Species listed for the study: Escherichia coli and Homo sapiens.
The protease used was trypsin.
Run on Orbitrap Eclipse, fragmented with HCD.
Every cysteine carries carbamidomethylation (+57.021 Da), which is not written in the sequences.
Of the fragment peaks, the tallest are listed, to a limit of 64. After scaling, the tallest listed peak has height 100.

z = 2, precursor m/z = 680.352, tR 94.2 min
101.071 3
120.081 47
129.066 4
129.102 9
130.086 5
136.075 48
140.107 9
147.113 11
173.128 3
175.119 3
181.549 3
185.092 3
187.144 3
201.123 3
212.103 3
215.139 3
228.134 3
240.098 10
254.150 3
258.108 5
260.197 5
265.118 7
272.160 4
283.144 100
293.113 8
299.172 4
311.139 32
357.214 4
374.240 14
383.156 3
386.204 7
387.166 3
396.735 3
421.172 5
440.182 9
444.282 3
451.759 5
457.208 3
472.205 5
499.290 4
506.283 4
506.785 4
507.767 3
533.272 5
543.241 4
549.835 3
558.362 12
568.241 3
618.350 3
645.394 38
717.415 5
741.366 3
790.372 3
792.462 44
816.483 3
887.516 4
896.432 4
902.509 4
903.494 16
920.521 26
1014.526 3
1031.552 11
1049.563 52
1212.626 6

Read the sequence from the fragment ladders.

For precursor m/z 680.352 and charge 2+: neutral mass 1358.689 Da.

y ions in order from the C-terminus, measured from water plus a proton (19.018):
y1 147.113: +128.095 = K
y2 260.197: +113.084 = L/I
y3 374.240: +114.043 = N
y ion 558.362: +184.122 = tentatively A + L/I, order unknown
y ion 645.394: +87.032 = S
y ion 792.462: +147.068 = F
y ion 920.521: +128.059 = Q
y ion 1049.563: +129.042 = E
y ion 1212.626: +163.063 = Y
Remaining mass between the last y ion and MH+: 147.07 = F

Beginning at a proton (1.007), read the b ions from the N-terminus:
b2 311.139: +310.132 = tentatively F + Y, order unknown
b3 440.182: +129.043 = E
b4 568.241: +128.059 = Q

Reading, N- to C-terminus: FYEQFS(184.122 Da)NLK (unresolved stretches are given as masses). Read L as L or I.

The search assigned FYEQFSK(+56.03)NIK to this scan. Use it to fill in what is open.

K(+56.03) weighs 184.121, for the gap of 184.122.
The whole peptide comes to 1358.687 Da, against 1358.689 measured.

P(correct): 0.90
Peak annotations:
147.113 → y1+
260.197 → y2+
374.240 → y3+
558.362 → y4+
645.394 → y5+
792.462 → y6+
396.735 → y6++
920.521 → y7+
1049.563 → y8+
1212.626 → y9+
311.139 → b2+
440.182 → b3+
568.241 → b4+
129.102 → y1-H2O+
130.086 → y1-NH3+
357.214 → y3-NH3+
902.509 → y7-H2O+
903.494 → y7-NH3+
451.759 → y7-H2O++
1031.552 → y8-H2O+
283.144 → a2+
228.134 → NI internal
240.098 → EQ-H2O internal
254.150 → SK(+56.03)-H2O internal
258.108 → EQ internal
265.118 → YE-CO internal
272.160 → SK(+56.03) internal
293.113 → YE internal
299.172 → K(+56.03)N internal
386.204 → SK(+56.03)N internal
421.172 → YEQ internal
499.290 → SK(+56.03)NI internal
533.272 → FSK(+56.03)N internal
101.071 → immonium Q
120.081 → immonium F
136.075 → immonium Y